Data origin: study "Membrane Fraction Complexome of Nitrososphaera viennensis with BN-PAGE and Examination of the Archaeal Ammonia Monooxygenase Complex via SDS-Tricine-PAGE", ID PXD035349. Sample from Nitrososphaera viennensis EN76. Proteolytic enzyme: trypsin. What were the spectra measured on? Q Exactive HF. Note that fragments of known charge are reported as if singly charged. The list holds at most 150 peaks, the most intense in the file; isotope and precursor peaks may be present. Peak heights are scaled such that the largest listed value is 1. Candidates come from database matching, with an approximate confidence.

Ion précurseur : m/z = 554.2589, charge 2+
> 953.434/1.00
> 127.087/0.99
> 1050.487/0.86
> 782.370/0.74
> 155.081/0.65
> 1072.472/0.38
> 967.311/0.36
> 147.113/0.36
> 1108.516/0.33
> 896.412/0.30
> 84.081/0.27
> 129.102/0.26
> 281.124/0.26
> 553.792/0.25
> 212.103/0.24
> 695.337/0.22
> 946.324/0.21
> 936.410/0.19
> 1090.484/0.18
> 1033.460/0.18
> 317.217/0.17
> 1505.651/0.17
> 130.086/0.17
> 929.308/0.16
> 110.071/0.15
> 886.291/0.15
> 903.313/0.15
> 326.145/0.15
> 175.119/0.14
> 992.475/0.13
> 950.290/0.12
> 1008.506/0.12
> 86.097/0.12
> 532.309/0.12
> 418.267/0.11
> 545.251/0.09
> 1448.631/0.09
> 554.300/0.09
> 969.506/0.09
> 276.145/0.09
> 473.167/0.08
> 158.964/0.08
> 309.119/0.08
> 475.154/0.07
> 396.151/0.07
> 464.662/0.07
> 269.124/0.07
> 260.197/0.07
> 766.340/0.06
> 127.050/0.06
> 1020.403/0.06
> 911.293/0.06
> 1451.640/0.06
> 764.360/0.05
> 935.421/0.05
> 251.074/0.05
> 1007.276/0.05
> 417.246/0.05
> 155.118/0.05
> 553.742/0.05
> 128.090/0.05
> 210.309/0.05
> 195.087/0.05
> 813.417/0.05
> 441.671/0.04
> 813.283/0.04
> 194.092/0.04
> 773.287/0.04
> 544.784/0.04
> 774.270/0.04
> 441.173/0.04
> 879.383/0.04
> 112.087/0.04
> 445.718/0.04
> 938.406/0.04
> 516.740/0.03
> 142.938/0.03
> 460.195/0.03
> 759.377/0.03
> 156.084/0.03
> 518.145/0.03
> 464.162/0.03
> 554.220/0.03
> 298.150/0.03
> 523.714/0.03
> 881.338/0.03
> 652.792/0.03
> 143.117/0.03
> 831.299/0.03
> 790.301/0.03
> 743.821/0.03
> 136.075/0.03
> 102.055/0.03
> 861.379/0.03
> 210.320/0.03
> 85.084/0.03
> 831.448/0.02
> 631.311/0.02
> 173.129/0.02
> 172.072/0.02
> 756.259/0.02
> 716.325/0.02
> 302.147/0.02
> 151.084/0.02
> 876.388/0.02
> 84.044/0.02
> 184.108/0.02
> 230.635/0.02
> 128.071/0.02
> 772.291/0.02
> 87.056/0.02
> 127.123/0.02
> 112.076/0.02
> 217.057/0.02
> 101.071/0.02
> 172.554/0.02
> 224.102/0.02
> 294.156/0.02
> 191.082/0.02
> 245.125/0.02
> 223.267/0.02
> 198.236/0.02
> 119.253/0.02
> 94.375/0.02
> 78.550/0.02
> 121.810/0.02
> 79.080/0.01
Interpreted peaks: 147.113 -> y1 +K | 260.197 -> y2 +L | 317.217 -> y3 +G | 418.267 -> y4 +T | 532.309 -> y5 +N | 695.337 -> y6 +M(diox) | 782.370 -> y7 +S | 896.412 -> y8 +N | 953.434 -> y9 +G | 1050.487 -> y10 +P | 155.081 -> b2 +GP | 212.103 -> b3 +G | 326.145 -> b4 +N | 129.102 -> y1-H2O | 130.086 -> y1-NH3 | 764.360 -> y7-H2O | 879.383 -> y8-NH3 | 935.421 -> y9-H2O | 936.410 -> y9-NH3 | 1033.460 -> y10-NH3 | 516.740 -> y10-H2O²⁺ | 194.092 -> b3-H2O | 309.119 -> b4-NH3 | 396.151 -> b5-NH3 | 773.287 -> b8-H2O | 774.270 -> b8-NH3 | 831.299 -> b9-NH3 | 127.087 -> a2 | 184.108 -> a3 | 298.150 -> a4 | 545.251 -> p-H2O²⁺ | 172.072 -> internal GN | 269.124 -> internal PGN | 84.081 -> immonium K-NH3 | 86.097 -> immonium L/I | 87.056 -> immonium N | 85.084 -> immonium K-NH3 iso1 | 128.090 -> a2 iso1 | 156.084 -> b2 iso1
Proposed sequence: GPGNSM(diox)NTGLK
P(correct): 90%
Other candidates: none
Elemental formula: C43H74N14O18S
Monoisotopic mass: 1106.5026 Da
Intensity explained: 58%
Backbone bonds with an ion: 10 of 10
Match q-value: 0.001
Measured neutral mass: 1106.503 Da
Order taken from the database: none